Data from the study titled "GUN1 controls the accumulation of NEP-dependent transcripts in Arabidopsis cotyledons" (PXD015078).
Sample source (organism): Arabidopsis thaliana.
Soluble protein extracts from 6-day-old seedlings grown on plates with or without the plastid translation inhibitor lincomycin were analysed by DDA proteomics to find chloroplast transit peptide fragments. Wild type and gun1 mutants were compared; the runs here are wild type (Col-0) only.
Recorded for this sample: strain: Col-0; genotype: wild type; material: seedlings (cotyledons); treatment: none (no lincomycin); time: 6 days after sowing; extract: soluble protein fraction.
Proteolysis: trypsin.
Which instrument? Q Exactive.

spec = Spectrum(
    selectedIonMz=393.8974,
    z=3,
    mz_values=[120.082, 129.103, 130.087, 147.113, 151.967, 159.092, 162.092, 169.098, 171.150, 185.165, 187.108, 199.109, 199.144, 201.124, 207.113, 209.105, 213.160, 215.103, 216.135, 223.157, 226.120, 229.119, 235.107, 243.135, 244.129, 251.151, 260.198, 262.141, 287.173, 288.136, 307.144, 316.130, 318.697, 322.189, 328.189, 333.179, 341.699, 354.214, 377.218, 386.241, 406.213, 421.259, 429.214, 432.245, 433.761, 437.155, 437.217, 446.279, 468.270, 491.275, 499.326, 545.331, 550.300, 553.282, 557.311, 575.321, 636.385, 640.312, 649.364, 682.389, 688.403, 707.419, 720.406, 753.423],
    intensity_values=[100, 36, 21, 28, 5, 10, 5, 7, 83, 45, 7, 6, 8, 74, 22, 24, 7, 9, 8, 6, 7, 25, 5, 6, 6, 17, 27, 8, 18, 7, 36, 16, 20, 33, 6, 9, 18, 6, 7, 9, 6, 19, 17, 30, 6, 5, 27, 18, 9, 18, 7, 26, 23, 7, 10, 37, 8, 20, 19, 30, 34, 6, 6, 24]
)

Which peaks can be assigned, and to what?
129.103 -> y1-H2O, 130.087 -> y1-NH3, 147.113 -> y1, 171.150 -> a2, 199.144 -> b2, 244.129 -> y2-H2O, 262.141 -> y2, 322.189 -> int. LAH, 328.189 -> int. VDL, 333.179 -> y3, 341.699 -> y6++, 377.218 -> y7++, 421.259 -> int. AHLV, 432.245 -> y4, 433.761 -> y8++, 437.217 -> int. DLAH, 491.275 -> y9++, 545.331 -> y5, 682.389 -> y6, 753.423 -> y7

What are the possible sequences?
VVDLAHLVAS[+27.9949]K (prob. 90%)

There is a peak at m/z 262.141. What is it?
m/z 262.141 is assigned as y2, that is, the last 2 residues (SK), charge 1+.